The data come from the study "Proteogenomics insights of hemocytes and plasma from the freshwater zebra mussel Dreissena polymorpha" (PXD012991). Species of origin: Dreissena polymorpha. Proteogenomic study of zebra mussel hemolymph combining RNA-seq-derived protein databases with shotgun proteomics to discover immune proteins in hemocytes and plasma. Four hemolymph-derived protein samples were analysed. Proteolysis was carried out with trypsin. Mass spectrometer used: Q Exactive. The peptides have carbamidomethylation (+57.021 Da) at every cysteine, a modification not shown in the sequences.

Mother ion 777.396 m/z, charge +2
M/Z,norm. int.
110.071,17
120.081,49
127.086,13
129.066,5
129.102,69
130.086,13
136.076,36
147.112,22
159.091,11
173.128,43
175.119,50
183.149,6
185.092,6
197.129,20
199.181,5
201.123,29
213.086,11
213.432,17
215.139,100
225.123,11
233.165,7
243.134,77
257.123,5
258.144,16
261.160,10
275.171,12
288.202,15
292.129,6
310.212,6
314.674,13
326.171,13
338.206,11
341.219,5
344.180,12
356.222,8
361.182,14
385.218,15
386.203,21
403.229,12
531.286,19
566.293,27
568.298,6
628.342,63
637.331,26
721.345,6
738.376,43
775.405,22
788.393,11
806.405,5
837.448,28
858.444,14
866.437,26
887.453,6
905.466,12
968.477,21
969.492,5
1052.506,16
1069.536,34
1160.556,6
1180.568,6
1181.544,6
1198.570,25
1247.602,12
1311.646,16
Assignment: EIIETMVTAYQQK
Assignment confidence: very strong
Modified residues: none | Calculated monoisotopic mass: 1552.7807 Da | Backbone bonds with an ion: 11 of 12 | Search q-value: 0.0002 | Order taken from the database: E1-I2
Fragment assignments: y1-H2O 129.10 | y1-NH3 130.09 | Y immonium 136.08 | y1 147.11 | int VT-CO 173.13 | int VT 201.12 | a2 215.14 | b2-H2O 225.12 | b2 243.13 | int QQ 257.12 | y2-NH3 258.14 | y2 275.17 | int YQ 292.13 | int IET-H2O 326.17 | b3-H2O 338.21 | int IET 344.18 | b3 356.22 | y6-NH3(2+) 361.18 | y3-H2O 385.22 | y3-NH3 386.20 | y3 403.23 | y4 566.29 | b5-H2O 568.30 | y5 637.33 | y6-NH3 721.35 | y6 738.38 | y7 837.45 | y8 968.48 | y9-NH3 1052.51 | y9 1069.54 | y10-H2O 1180.57 | y10-NH3 1181.54 | y10 1198.57 | y11 1311.65
Apparently also in the isolation window: KDLYANTVLSGGSTM[Oxidation]FPGIADR/3 at m/z 777.06, with y1 175.12 | y5 531.29 | y6 628.34 | y7 775.41 | b7 806.41 | b8 905.47